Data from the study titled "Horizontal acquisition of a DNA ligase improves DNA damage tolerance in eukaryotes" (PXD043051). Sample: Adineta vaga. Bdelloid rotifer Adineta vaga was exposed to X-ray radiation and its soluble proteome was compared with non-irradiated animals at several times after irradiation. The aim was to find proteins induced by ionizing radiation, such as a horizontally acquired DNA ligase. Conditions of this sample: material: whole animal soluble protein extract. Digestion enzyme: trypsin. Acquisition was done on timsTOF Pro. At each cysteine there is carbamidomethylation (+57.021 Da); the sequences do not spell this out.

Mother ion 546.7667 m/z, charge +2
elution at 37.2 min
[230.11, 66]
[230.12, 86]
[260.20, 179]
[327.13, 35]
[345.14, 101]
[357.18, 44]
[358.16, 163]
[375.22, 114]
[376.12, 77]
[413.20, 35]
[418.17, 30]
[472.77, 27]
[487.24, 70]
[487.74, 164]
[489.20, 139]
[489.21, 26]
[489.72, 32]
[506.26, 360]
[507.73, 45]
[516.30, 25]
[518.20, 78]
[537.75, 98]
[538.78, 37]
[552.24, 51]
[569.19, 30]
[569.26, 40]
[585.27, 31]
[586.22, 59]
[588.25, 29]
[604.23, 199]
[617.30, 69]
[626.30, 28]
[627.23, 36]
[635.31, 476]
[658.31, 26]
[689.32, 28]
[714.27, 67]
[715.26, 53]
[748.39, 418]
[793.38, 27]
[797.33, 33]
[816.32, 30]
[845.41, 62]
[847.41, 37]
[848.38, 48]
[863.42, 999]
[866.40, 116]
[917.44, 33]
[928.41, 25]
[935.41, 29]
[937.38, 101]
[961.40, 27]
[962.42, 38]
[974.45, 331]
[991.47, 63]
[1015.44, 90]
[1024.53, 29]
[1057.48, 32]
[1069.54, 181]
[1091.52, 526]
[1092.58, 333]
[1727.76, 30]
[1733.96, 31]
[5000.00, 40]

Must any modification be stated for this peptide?
Nope.

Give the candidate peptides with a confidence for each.
TQDLEMDLK
Assignment confidence: secure
Also possible: none in contention

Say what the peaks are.
260.20 y2+ +LK | 375.22 y3+ +D | 506.26 y4+ +M | 635.31 y5+ +E | 748.39 y6+ +L | 863.42 y7+ +D | 991.47 y8+ +Q | 230.11 b2+ +TQ | 345.14 b3+ +D | 617.30 y5-H2O+ | 845.41 y7-H2O+ | 974.45 y8-NH3+ | 487.24 y8-H2O++ | 487.74 y8-NH3++ | 327.13 b3-H2O+ | 569.26 b5-H2O+ | 816.32 b7-NH3+ | 928.41 b8-H2O+ | 537.75 parent-H2O++ | 357.18 int(QDL) | 358.16 int(DLE) | 376.12 int(EMD) | 489.20 int(DLEM)

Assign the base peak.
The peak at m/z 863.42 comes from y7+, that is, the last 7 residues (DLEMDLK), charge 1+.

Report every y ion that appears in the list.
y2, y3, y4, y5, y6, y7 and y8.

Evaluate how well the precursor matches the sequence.
We calculate m/z 546.7657, so the error is +1.8 ppm.